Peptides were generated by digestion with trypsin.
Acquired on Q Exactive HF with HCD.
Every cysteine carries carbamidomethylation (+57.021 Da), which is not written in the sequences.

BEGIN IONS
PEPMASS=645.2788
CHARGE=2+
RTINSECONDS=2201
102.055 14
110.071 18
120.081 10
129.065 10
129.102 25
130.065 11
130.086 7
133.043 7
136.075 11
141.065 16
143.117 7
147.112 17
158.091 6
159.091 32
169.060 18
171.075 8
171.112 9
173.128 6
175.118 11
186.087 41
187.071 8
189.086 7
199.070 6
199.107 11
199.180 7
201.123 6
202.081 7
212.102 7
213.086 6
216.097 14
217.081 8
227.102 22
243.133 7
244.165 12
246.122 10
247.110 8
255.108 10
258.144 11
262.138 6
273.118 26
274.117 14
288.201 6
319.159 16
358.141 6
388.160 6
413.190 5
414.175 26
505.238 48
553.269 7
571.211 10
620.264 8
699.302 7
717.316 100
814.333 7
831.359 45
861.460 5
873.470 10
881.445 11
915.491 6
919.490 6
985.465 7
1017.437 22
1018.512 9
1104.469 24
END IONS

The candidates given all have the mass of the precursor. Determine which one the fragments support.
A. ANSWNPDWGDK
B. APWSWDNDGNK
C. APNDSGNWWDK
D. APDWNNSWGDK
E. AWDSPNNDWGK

Option A. b and y ions matched in the spectrum: 11 for A, 1 for B, 2 for C, 4 for D and 2 for E.

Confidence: 99%
Matched peaks:
129.102 y1-18
130.086 y1-17
147.112 y1
158.091 a2
159.091 immonium W
169.060 b2-17
186.087 b2
202.081 internal NS
212.102 internal NP
213.086 internal PD
246.122 internal SW-28
255.108 b3-18
262.138 y2
273.118 b3
274.117 internal SW
319.159 y3
388.160 internal NSW
505.238 y4
571.211 internal PDWGD
620.264 y5
699.302 y6-18
717.316 y6
814.333 y7-17
831.359 y7
1017.437 y8
1104.469 y9